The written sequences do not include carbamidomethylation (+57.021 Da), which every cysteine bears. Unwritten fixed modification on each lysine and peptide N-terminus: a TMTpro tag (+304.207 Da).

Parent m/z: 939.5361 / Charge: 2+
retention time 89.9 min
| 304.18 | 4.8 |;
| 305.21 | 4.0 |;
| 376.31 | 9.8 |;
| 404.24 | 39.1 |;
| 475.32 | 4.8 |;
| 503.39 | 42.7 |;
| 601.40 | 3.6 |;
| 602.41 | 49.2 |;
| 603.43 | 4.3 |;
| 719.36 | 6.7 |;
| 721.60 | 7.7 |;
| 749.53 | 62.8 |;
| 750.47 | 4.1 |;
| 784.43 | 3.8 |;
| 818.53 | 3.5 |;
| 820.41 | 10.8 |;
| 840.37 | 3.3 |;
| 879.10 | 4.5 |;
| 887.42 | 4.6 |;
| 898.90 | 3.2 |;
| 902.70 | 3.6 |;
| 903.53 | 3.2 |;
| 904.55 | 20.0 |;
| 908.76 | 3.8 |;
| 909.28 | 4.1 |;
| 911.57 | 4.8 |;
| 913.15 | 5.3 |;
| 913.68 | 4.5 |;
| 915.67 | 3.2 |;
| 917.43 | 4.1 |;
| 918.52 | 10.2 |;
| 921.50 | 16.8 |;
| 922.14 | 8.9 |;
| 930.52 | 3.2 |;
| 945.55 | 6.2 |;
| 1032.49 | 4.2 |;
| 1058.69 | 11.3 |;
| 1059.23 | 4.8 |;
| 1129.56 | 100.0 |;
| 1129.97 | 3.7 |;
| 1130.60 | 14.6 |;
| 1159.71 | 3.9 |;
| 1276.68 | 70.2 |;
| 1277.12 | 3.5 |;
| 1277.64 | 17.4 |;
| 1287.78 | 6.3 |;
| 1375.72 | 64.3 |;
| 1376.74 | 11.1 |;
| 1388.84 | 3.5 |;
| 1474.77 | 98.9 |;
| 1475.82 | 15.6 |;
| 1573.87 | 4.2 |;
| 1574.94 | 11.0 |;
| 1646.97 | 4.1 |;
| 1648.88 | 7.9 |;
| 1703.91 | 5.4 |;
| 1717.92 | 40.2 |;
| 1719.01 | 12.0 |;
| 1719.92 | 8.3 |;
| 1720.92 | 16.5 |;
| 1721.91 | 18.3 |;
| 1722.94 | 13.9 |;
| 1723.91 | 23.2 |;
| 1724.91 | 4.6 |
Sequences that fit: {"VVVFPVITGATGEER": "99%"}
Elemental formula: C79[13C]7H141N19[15N]2O25
Share of listed intensity explained: 68%
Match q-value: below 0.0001
Taxon: Streptomyces formicae
Precursor neutral mass: 1877.058 Da
Residues the ladder does not order: G9-A10, G12-E13
Annotation:
304.18  y2
376.31  a1
404.24  b1
475.32  a2
503.39  b2
602.41  b3
603.43  b3 isotope
719.36  y7
721.60  a4
749.53  b4
750.47  b4 isotope
818.53  a5
820.41  y8
930.52  parent-H2O++
945.55  b6
1032.49  y10
1058.69  b7
1129.56  y11
1159.71  b8
1276.68  y12
1287.78  b10
1375.72  y13
1376.74  y13 isotope
1388.84  b11
1474.77  y14
1475.82  y14 isotope
1574.94  b13
1703.91  b14

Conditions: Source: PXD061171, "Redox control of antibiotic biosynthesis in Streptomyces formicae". Sample from Streptomyces formicae. Recorded for this sample: material: whole-cell biomass; medium: SFM agar; time: 5 days growth. For digestion, trypsin was used. The fragmentation method was CID, and the measurements were made on Orbitrap Eclipse. The fragment scans are low resolution (about ±0.5 m/z).